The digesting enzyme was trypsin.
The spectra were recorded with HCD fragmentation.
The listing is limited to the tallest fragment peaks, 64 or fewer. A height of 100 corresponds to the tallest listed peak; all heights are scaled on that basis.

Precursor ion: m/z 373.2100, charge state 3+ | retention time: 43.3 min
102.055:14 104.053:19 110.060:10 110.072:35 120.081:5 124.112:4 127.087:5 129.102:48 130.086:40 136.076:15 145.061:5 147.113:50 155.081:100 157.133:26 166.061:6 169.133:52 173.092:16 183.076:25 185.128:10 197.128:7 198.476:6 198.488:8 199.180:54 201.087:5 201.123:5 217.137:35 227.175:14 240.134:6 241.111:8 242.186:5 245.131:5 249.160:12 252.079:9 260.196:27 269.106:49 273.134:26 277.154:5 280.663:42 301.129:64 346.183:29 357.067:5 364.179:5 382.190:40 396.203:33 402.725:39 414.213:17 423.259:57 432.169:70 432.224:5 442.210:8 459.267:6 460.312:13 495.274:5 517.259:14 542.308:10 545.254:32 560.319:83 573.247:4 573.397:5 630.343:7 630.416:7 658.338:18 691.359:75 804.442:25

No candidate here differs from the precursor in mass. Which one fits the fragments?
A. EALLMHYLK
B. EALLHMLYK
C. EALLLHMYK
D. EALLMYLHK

(A)
b and y ions matched to peaks: 11 for A, 8 for B, 7 for C and 9 for D.

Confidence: 90%
Fragment assignments: {"102.055": "a1", "104.053": "imm M", "110.072": "imm H", "129.102": "y1-H2O", "130.086": "y1-NH3", "136.076": "imm Y", "147.113": "y1", "157.133": "int AL-CO", "173.092": "a2", "183.076": "b2-H2O", "185.128": "int AL", "199.180": "int LL-CO", "201.087": "b2", "217.137": "int LM-CO", "227.175": "int LL", "241.111": "int MH-CO", "242.186": "y2-H2O", "245.131": "int LM", "249.160": "int YL-CO", "260.196": "y2", "269.106": "int MH", "273.134": "int HY-CO", "277.154": "int YL", "280.663": "y4++", "301.129": "int HY", "346.183": "y5++", "382.190": "int LMH", "402.725": "y6++", "414.213": "int HYL", "423.259": "y3", "432.169": "int MHY", "459.267": "y7++", "495.274": "int LLMH", "542.308": "y4-H2O", "545.254": "int LMHY", "560.319": "y4", "691.359": "y5", "804.442": "y6"}